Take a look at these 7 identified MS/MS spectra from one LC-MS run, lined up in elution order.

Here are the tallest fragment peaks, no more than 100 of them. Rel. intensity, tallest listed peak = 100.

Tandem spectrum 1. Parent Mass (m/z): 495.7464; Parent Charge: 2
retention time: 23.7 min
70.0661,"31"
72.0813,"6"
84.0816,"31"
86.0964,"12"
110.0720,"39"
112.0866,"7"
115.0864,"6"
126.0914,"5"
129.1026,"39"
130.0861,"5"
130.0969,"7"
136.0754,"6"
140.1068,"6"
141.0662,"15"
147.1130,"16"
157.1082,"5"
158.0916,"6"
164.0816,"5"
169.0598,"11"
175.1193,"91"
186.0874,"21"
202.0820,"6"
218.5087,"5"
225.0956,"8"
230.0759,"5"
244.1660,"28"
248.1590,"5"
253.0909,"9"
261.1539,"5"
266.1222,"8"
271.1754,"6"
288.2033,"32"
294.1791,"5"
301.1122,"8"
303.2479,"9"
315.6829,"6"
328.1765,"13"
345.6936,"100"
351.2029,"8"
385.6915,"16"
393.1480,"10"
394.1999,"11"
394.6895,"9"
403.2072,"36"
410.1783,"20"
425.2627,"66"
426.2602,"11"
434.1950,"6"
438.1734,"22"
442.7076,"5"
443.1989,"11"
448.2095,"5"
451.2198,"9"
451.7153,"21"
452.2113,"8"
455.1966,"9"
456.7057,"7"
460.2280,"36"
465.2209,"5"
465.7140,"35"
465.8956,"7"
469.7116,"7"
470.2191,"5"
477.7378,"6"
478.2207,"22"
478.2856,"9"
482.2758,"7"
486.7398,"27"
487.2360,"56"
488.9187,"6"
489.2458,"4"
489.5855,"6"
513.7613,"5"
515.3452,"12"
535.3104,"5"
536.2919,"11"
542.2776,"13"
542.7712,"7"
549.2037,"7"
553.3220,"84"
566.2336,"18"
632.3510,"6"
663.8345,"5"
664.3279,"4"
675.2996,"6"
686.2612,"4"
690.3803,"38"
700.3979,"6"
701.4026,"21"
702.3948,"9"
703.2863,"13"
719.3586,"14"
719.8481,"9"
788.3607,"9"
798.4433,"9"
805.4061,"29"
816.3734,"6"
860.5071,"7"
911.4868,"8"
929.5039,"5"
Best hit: ANDHQHIR (0.99)
Monoisotopic mass: 989.4791 Da
Error: -0.9 ppm
Cleavages seen: 7 of 7
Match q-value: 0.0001
Residues whose order the peaks leave open: none
Annotated peaks: 86.0964: imm(L/I) | 110.0720: imm(H) | 112.0866: imm(R-NH3) | 157.1082: y1-H2O | 158.0916: a2 | 169.0598: b2-NH3 | 175.1193: y1 | 186.0874: b2 | 202.0820: internal ND-CO | 230.0759: internal ND | 253.0909: internal DH | 271.1754: y2-NH3 | 288.2033: y2 | 301.1122: b3 | 345.6936: y5(2+) | 394.1999: y6-H2O(2+) | 394.6895: y6-NH3(2+) | 403.2072: y6(2+) | 410.1783: a4 | 425.2627: y3 | 438.1734: b4 | 451.2198: y7-H2O(2+) | 451.7153: y7-NH3(2+) | 460.2280: y7(2+) | 486.7398: prec-H2O(2+) | 487.2360: prec-NH3(2+) | 535.3104: y4-H2O | 536.2919: y4-NH3 | 549.2037: b5-NH3 | 553.3220: y4 | 566.2336: b5 | 675.2996: a6 | 686.2612: b6-NH3 | 690.3803: y5 | 703.2863: b6 | 805.4061: y6 | 816.3734: b7

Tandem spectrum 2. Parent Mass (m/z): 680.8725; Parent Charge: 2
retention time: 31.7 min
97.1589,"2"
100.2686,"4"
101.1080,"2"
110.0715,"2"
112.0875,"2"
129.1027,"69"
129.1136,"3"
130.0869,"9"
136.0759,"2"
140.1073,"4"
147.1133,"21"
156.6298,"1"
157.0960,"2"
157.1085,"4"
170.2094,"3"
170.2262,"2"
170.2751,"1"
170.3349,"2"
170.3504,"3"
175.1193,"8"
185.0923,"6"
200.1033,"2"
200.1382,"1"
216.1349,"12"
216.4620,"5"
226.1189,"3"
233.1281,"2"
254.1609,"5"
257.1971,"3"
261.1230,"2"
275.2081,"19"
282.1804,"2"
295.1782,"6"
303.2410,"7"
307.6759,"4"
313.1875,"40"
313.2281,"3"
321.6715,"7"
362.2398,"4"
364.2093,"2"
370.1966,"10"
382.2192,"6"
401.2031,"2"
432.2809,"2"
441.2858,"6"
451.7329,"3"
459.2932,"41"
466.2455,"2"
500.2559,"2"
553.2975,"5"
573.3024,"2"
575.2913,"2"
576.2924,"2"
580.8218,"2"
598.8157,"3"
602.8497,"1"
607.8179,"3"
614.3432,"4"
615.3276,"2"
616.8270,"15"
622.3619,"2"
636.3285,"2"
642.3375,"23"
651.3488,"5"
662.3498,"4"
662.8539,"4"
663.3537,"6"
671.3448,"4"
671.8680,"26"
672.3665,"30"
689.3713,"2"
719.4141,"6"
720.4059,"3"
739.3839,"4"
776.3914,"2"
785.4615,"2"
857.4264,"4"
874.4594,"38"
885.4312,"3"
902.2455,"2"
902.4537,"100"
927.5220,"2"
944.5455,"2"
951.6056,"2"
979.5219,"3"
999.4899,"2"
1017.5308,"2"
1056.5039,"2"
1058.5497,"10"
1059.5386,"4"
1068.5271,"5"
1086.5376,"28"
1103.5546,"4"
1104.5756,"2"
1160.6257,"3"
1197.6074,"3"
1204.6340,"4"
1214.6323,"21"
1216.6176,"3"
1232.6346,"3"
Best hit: RPQPYPYPSKK (0.99)
Monoisotopic mass: 1359.7299 Da
Error: +0.4 ppm
Cleavages seen: 9 of 10
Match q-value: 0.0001
Residues whose order the peaks leave open: P4-Y5
Annotated peaks: 101.1080: imm(K) | 112.0875: imm(R-NH3) | 129.1027: y1-H2O | 129.1136: a1 | 130.0869: y1-NH3 | 136.0759: imm(Y) | 147.1133: y1 | 157.0960: internal PS-CO | 185.0923: internal PS | 216.1349: internal SK | 226.1189: internal PQ | 233.1281: internal PY-CO | 254.1609: b2 | 257.1971: y2-H2O | 261.1230: internal PY | 275.2081: y2 | 295.1782: internal PSK-H2O | 313.1875: internal PSK | 321.6715: b5(2+) | 362.2398: y3 | 364.2093: b3-H2O | 370.1966: b6(2+) | 382.2192: b3 | 441.2858: y4-H2O | 451.7329: b7(2+) | 459.2932: y4 | 500.2559: b8(2+) | 573.3024: internal PYPSK | 598.8157: b10-H2O(2+) | 607.8179: b10(2+) | 614.3432: a5 | 622.3619: y5 | 642.3375: b5 | 671.8680: prec-H2O(2+) | 672.3665: prec-NH3(2+) | 719.4141: y6 | 739.3839: b6 | 874.4594: a7 | 885.4312: b7-NH3 | 902.4537: b7 | 979.5219: y8 | 1068.5271: b9-H2O | 1086.5376: b9 | 1197.6074: b10-NH3 | 1204.6340: y10 | 1214.6323: b10

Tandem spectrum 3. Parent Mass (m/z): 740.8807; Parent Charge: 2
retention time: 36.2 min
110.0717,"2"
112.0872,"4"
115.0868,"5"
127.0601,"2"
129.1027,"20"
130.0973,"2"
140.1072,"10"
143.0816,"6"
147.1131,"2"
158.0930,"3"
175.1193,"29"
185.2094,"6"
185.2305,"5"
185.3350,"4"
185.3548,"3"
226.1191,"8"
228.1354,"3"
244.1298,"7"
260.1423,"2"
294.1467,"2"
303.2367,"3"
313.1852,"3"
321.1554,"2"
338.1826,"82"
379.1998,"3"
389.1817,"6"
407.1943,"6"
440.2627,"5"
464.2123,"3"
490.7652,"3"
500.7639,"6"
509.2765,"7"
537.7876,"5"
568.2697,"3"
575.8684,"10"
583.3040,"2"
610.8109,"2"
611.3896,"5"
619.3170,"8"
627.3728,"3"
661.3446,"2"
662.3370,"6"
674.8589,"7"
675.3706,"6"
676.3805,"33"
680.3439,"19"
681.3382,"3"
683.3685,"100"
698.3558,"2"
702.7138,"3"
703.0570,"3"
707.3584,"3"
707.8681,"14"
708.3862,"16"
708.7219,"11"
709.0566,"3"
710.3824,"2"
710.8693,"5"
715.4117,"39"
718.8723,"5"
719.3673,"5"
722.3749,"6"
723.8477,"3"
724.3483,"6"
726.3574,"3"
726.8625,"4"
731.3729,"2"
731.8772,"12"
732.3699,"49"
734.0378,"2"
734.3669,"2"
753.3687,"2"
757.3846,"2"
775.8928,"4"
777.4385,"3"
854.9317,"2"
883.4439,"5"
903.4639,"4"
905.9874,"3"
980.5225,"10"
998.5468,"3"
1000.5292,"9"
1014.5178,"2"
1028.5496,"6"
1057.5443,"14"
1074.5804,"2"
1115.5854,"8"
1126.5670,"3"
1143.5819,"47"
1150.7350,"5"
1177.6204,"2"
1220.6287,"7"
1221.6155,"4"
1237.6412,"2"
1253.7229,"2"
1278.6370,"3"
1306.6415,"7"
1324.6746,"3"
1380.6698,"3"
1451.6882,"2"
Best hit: DKYGPPVRTEYR (0.99)
Monoisotopic mass: 1479.7470 Da
Error: -0.1 ppm
Cleavages seen: 9 of 11
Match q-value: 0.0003
Residues whose order the peaks leave open: P5-V7
Annotated peaks: 112.0872: imm(R-NH3) | 158.0930: y1-NH3 | 175.1193: y1 | 226.1191: b2-H2O | 244.1298: b2 | 321.1554: y2-NH3 | 338.1826: y2 | 379.1998: b7(2+) | 389.1817: b3-H2O | 407.1943: b3 | 464.2123: b4 | 500.7639: y8-NH3(2+) | 509.2765: y8(2+) | 537.7876: y9(2+) | 568.2697: y4 | 610.8109: y10-NH3(2+) | 619.3170: y10(2+) | 674.8589: y11-NH3(2+) | 683.3685: y11(2+) | 707.3584: y5-NH3 | 731.8772: prec-H2O(2+) | 732.3699: prec-NH3(2+) | 757.3846: b7 | 903.4639: y7-NH3 | 1000.5292: y8-NH3 | 1014.5178: b9 | 1057.5443: y9-NH3 | 1074.5804: y9 | 1115.5854: a10 | 1126.5670: b10-NH3 | 1143.5819: b10 | 1220.6287: y10-NH3 | 1237.6412: y10 | 1306.6415: b11

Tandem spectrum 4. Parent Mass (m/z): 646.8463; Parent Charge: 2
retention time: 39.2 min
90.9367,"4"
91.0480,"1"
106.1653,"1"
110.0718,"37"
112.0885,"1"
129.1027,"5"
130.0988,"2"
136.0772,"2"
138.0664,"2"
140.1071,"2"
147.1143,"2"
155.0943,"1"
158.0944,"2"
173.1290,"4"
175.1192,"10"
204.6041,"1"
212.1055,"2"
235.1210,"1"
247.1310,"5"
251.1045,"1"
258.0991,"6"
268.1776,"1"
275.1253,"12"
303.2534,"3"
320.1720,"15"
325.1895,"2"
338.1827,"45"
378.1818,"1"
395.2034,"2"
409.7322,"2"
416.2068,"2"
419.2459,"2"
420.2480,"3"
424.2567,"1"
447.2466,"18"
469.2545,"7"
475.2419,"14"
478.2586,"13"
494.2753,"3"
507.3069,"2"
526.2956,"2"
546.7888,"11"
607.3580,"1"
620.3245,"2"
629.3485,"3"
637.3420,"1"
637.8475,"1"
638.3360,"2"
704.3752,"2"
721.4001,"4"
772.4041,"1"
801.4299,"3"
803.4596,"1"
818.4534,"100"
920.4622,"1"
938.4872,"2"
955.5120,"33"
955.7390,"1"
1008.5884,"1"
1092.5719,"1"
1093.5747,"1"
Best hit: SLHHPNIVGYR (0.99)
Monoisotopic mass: 1291.6786 Da
Error: -0.4 ppm
Cleavages seen: 9 of 10
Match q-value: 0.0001
Residues whose order the peaks leave open: S1-L2
Annotated peaks: 110.0718: imm(H) | 112.0885: imm(R-NH3) | 136.0772: imm(Y) | 158.0944: y1-NH3 | 173.1290: a2 | 175.1192: y1 | 212.1055: internal PN | 235.1210: internal HP | 247.1310: internal HH-CO | 275.1253: internal HH | 320.1720: b3-H2O | 325.1895: internal PNI | 338.1827: b3 | 378.1818: y3-NH3 | 395.2034: y3 | 409.7322: y7(2+) | 424.2567: internal PNIV | 447.2466: a4 | 469.2545: b9-H2O(2+) | 475.2419: b4 | 478.2586: b9(2+) | 494.2753: y4 | 546.7888: y9(2+) | 607.3580: y5 | 637.8475: prec-H2O(2+) | 638.3360: prec-NH3(2+) | 704.3752: y6-NH3 | 721.4001: y6 | 801.4299: y7-NH3 | 818.4534: y7 | 938.4872: b9-NH3 | 955.5120: b9 | 1092.5719: y9 | 1093.5747: y9+i

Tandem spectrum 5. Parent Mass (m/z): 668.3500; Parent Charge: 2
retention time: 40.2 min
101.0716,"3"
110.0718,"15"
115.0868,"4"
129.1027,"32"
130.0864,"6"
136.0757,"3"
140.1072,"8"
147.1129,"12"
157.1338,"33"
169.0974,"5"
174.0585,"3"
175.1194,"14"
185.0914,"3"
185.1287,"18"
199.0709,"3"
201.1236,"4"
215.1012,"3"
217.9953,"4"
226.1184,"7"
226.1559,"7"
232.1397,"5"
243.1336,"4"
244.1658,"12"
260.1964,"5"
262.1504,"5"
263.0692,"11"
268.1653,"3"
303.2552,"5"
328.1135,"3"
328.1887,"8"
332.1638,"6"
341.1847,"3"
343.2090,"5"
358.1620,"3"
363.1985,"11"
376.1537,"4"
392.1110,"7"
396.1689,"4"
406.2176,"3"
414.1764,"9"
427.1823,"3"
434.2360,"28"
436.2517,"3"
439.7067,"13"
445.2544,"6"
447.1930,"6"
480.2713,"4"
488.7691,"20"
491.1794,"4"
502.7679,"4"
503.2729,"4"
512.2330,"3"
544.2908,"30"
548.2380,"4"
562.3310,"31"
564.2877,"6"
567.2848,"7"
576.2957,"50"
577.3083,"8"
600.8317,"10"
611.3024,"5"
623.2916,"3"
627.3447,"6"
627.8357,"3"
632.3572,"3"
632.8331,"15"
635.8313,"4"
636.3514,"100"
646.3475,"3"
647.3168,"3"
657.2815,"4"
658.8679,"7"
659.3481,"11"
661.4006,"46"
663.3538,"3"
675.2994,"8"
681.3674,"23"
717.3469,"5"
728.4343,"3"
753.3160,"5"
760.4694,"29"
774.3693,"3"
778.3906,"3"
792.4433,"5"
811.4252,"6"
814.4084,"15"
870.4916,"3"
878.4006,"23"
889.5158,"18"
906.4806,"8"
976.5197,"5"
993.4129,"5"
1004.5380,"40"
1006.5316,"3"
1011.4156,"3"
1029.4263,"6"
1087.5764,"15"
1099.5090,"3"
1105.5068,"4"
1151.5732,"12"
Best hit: ALM(+15.99)DEVVKATSR (0.99)
Monoisotopic mass: 1334.6864 Da
Error: -0.7 ppm
Cleavages seen: 11 of 11
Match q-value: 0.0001
Residues whose order the peaks leave open: none
Annotated peaks: 157.1338: a2 | 175.1194: y1 | 185.1287: b2 | 262.1504: y2 | 263.0692: internal M(+15.99)D | 268.1653: b3-CH4SO | 328.1887: internal EVV | 332.1638: b3 | 363.1985: y3 | 376.1537: internal LM(+15.99)D | 392.1110: internal M(+15.99)DE | 434.2360: y4 | 436.2517: y8-H2O(2+) | 445.2544: y8(2+) | 447.1930: b4 | 491.1794: internal M(+15.99)DEV | 502.7679: y9(2+) | 503.2729: y9(2+)+i | 512.2330: b5-CH4SO | 544.2908: y10-CH4SO(2+) | 562.3310: y5 | 567.2848: y10-H2O(2+) | 576.2957: y10(2+) | 600.8317: y11-CH4SO(2+) | 611.3024: b6-CH4SO | 632.8331: y11(2+) | 636.3514: prec-CH4SO(2+) | 659.3481: prec-H2O(2+) | 661.4006: y6 | 675.2994: b6 | 760.4694: y7 | 774.3693: b7 | 889.5158: y8 | 1004.5380: y9 | 1087.5764: y10-CH4SO | 1151.5732: y10

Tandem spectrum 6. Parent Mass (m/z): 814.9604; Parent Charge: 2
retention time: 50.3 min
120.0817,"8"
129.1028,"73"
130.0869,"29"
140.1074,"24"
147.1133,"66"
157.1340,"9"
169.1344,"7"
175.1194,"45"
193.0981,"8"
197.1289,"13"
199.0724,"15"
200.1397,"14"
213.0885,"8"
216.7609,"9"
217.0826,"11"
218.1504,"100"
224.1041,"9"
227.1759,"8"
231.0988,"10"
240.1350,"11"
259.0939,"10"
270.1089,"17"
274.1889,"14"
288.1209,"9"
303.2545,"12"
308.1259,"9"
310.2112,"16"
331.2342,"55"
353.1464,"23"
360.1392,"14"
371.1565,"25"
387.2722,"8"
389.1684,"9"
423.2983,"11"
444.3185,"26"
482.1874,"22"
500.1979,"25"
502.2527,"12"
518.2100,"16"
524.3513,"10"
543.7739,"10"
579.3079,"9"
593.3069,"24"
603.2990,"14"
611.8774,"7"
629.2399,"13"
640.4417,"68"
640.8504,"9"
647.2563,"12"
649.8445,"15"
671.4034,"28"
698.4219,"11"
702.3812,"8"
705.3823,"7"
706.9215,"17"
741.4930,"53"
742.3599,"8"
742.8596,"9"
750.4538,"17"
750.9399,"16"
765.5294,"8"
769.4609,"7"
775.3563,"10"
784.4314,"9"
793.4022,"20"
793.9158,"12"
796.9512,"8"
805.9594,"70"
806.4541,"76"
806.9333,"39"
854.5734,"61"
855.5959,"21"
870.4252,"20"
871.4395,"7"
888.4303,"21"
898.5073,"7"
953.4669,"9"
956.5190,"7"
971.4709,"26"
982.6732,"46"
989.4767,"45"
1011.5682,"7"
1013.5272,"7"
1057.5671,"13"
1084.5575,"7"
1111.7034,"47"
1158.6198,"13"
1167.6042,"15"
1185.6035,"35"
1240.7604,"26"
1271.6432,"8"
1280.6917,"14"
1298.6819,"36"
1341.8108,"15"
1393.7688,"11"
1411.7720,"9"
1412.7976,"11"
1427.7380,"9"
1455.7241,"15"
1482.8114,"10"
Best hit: ESATEEKLTPVLLAK (0.99)
Monoisotopic mass: 1627.9033 Da
Error: +1.8 ppm
Cleavages seen: 13 of 14
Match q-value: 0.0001
Residues whose order the peaks leave open: E1-S2
Annotated peaks: 129.1028: y1-H2O | 130.0869: y1-NH3 | 147.1133: y1 | 169.1344: internal PV-CO | 197.1289: internal PV | 199.0724: b2-H2O | 200.1397: y2-H2O | 213.0885: internal TE-H2O | 217.0826: b2 | 218.1504: y2 | 227.1759: internal LL | 231.0988: internal TE | 259.0939: internal EE | 270.1089: b3-H2O | 288.1209: b3 | 310.2112: internal PVL | 331.2342: y3 | 360.1392: internal TEE | 371.1565: b4-H2O | 389.1684: b4 | 423.2983: internal PVLL | 444.3185: y4 | 500.1979: b5-H2O | 518.2100: b5 | 543.7739: b10(2+) | 593.3069: b11(2+) | 611.8774: y11-H2O(2+) | 629.2399: b6-H2O | 640.4417: y6 | 640.8504: b12-H2O(2+) | 647.2563: b6 | 649.8445: b12(2+) | 671.4034: y12(2+) | 698.4219: y13-NH3(2+) | 706.9215: y13(2+) | 741.4930: y7 | 775.3563: b7 | 805.9594: prec-H2O(2+) | 806.4541: prec-NH3(2+) | 854.5734: y8 | 870.4252: b8-H2O | 888.4303: b8 | 971.4709: b9-H2O | 982.6732: y9 | 989.4767: b9 | 1111.7034: y10 | 1167.6042: b11-H2O | 1185.6035: b11 | 1240.7604: y11 | 1280.6917: b12-H2O | 1298.6819: b12 | 1341.8108: y12 | 1393.7688: b13-H2O | 1411.7720: b13 | 1482.8114: b14

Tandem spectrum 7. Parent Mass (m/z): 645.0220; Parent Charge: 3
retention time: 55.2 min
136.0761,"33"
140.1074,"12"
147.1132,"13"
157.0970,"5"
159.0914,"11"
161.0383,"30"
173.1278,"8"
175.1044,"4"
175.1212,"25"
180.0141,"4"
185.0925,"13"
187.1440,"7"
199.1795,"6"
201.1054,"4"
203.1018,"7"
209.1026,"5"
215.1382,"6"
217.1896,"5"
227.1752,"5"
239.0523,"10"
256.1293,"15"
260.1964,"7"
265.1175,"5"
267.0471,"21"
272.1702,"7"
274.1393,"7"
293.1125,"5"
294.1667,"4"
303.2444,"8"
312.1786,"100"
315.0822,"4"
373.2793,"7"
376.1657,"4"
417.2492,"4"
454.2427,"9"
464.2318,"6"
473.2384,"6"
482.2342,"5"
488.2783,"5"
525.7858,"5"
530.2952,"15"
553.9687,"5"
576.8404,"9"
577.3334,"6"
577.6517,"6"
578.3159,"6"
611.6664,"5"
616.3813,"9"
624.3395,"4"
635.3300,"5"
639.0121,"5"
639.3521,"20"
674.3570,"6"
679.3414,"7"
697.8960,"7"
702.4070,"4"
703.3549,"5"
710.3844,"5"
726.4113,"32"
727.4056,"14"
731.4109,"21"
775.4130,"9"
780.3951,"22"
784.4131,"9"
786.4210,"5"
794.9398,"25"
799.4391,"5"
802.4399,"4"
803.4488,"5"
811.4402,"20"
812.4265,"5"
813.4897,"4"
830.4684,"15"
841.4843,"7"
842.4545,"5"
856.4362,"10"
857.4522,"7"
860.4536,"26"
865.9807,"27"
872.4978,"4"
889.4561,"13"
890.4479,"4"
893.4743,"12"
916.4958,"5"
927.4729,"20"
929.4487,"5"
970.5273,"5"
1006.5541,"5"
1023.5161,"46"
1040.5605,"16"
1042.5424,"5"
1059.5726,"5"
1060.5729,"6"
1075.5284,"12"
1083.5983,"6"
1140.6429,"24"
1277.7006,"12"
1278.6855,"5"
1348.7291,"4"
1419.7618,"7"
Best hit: TTAAHGLELRVPFLDHR (0.90)
Monoisotopic mass: 1932.0330 Da
Error: +5.8 ppm
Cleavages seen: 11 of 16
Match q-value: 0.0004
Residues whose order the peaks leave open: L7-E8, L9-R10, P12-D15
Annotated peaks: 175.1044: a2 | 175.1212: y1 | 185.0925: b2-H2O | 203.1018: b2 | 256.1293: b3-H2O | 274.1393: b3 | 294.1667: y2-H2O | 312.1786: y2 | 454.2427: a5 | 464.2318: b5-H2O | 473.2384: internal PFLD | 482.2342: b5 | 525.7858: b10(2+) | 576.8404: y9(2+) | 577.6517: y15(3+) | 639.0121: prec-H2O(3+) | 639.3521: prec-NH3(3+) | 697.8960: y11(2+) | 726.4113: y12(2+) | 784.4131: y6 | 786.4210: y13-NH3(2+) | 794.9398: y13(2+) | 802.4399: b15-H2O(2+) | 811.4402: b15(2+) | 830.4684: y14(2+) | 857.4522: y15-NH3(2+) | 865.9807: y15(2+) | 916.4958: y16(2+)

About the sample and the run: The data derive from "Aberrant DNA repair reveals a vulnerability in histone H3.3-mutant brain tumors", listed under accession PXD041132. The analysed material came from Homo sapiens. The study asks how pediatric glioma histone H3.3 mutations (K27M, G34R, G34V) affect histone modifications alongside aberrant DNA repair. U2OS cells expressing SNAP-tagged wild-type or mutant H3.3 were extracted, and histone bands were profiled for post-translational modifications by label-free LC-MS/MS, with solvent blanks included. Sample details: strain: U2OS; material: cells (histone gel bands from total extract). Digest: trypsin. How were the spectra acquired? On Q Exactive HF, using HCD.